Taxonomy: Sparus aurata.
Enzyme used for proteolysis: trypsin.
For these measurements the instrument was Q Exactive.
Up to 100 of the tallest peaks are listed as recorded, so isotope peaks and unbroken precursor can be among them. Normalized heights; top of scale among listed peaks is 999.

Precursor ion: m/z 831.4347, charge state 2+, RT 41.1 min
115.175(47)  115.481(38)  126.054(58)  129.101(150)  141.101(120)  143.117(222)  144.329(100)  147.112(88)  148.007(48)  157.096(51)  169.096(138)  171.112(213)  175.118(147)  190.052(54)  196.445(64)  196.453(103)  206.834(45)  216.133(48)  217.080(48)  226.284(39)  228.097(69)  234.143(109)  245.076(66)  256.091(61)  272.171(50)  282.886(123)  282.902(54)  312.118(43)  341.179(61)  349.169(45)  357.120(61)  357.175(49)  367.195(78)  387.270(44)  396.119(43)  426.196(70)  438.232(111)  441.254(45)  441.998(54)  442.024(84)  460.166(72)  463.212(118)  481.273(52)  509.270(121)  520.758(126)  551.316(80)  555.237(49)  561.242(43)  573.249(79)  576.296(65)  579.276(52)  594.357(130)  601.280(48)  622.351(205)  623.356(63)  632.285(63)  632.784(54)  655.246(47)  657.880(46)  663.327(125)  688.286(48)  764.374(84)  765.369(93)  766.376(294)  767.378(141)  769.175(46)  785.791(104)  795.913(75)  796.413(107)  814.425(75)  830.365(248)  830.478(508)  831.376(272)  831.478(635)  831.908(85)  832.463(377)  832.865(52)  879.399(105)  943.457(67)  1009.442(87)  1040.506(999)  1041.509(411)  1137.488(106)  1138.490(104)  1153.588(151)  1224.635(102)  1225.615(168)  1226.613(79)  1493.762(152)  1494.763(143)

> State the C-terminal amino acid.
Arginine, i.e. R.

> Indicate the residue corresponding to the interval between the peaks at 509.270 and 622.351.
The difference is 113.081, which corresponds to leucine or isoleucine (L/I), residue mass 113.084.

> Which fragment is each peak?
a2 at 141.10, b2 at 169.10, y1 at 175.12, int(PTAA) at 341.18, b4 at 367.20, b5 at 438.23, a6 at 481.27, b6 at 509.27, y9 2+ at 520.76, int(PPTAAL) at 551.32, a7 at 594.36, b7 at 622.35, b7 M+1 at 623.36, y15 2+ at 795.91, y15 2+ M+1 at 796.41, y8 at 943.46, y9 at 1040.51, y9 M+1 at 1041.51, y10 at 1153.59, y11 at 1224.64, y14 at 1493.76, y14 M+1 at 1494.76

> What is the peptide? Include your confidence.
- APPTAALPPSAQEQQR 0.99

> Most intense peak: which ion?
What appears at m/z 1040.506 is y9, namely the last 9 residues (PPSAQEQQR), charge 1+.

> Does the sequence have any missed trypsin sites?
No missed cleavages.